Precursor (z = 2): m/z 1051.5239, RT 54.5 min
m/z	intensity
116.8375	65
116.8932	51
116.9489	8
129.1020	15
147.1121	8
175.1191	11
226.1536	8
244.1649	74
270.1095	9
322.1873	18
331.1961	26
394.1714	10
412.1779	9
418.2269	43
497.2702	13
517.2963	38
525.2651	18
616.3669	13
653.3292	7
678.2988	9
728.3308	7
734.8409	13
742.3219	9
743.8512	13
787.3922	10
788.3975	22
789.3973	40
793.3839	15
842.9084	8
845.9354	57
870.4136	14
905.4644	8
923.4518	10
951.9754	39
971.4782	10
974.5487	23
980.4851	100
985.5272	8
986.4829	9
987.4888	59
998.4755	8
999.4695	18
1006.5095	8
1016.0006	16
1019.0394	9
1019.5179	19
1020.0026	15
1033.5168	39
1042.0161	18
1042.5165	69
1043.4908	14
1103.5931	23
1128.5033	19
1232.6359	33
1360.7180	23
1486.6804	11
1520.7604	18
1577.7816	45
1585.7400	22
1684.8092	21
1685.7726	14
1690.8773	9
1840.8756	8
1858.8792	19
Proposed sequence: AAGPDLGC(+57.02)KEEGSTLVVSSPK, probability 0.99
Modified residues: carbamidomethylation on C8 | Formula: C88H148N24O33S | Share of listed intensity explained: 69% | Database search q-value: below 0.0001 | Neutral mass: 2101.033 Da
Fragment ions: y1 (147.1121), y2 (244.1649), y3 (331.1961), y4 (418.2269), y5 (517.2963), y6 (616.3669), y10 (974.5487), y11 (1103.5931), y12 (1232.6359), y13 (1360.7180), y14 (1520.7604), y15 (1577.7816), y15++ (789.3973), y16 (1690.8773), y16++ (845.9354), y18++ (951.9754), y19++ (980.4851), y20++ (1016.0006), b5 (412.1779), b6 (525.2651), b8 (742.3219), b9 (870.4136), b10 (999.4695), b11 (1128.5033), b15 (1486.6804), b15++ (743.8512), b16 (1585.7400), b16++ (793.3839), b17 (1684.8092), b17++ (842.9084), b19 (1858.8792), y1-H2O (129.1020), y2-H2O (226.1536), y19-H2O++ (971.4782), b5-H2O (394.1714), b14-H2O++ (678.2988), b15-H2O++ (734.8409), b19-H2O (1840.8756), a6 (497.2702), precursor-H2O++ (1042.5165), GPD internal (270.1095)

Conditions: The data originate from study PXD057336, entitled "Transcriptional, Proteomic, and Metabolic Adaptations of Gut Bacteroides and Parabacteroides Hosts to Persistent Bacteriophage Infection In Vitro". The sample was digested using trypsin. Recorded with HCD fragmentation (instrument: Orbitrap Exploris 480).